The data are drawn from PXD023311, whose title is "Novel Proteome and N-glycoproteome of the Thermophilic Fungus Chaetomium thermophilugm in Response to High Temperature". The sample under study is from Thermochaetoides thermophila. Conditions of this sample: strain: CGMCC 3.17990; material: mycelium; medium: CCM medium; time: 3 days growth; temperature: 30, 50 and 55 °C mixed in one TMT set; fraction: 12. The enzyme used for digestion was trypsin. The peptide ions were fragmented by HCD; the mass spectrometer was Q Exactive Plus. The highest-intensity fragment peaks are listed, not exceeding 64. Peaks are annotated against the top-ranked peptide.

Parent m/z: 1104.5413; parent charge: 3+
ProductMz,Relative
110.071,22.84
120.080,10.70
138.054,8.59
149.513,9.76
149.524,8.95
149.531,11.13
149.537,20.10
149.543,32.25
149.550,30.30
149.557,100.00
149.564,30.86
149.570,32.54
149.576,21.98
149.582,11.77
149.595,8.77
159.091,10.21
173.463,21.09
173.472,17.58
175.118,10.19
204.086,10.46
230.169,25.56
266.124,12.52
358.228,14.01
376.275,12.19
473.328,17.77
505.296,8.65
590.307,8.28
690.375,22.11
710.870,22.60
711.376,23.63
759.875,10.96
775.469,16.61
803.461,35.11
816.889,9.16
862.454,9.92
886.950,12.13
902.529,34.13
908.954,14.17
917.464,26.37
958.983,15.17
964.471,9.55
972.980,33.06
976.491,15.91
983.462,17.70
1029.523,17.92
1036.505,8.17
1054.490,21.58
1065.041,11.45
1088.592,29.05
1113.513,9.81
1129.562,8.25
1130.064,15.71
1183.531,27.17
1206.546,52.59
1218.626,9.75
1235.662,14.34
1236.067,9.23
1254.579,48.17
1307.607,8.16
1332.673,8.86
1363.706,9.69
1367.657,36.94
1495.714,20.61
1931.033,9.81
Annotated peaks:
175.118 y1
590.307 y5
983.462 y8
1054.490 y9
1183.531 y10
1254.579 y11
1367.657 y12
1495.714 y13
816.889 y14(2+)
358.228 b1
505.296 b2
690.375 b4
803.461 b5
902.529 b6
1088.592 b8
1235.662 b9
1363.706 b10
908.954 b14(2+)
972.980 b15(2+)
1029.523 b16(2+)
1065.041 b17(2+)
1129.562 b18(2+)
1218.626 b9-NH3
964.471 b15-NH3(2+)
775.469 a5
266.124 int. QH
110.071 Imm-H
120.080 Imm-F
230.169 intact tag
1130.064 b18(2+) isotope
Plausible peptides:
- [TMT6plex]-QFGQLVGEFQGMQHQIAQ[Deamidated]AYTEIC[Carbamidomethyl]AAR, 0.99
Chemical formula: C142[13C]4H224N39[15N]O44S2 | Protein's organism: Chaetomium thermophilum | Neutral mass: 3310.602 Da | Order taken from the database: G3-Q4, G7-E8, G11-Q13, Y20-E22, I23-A26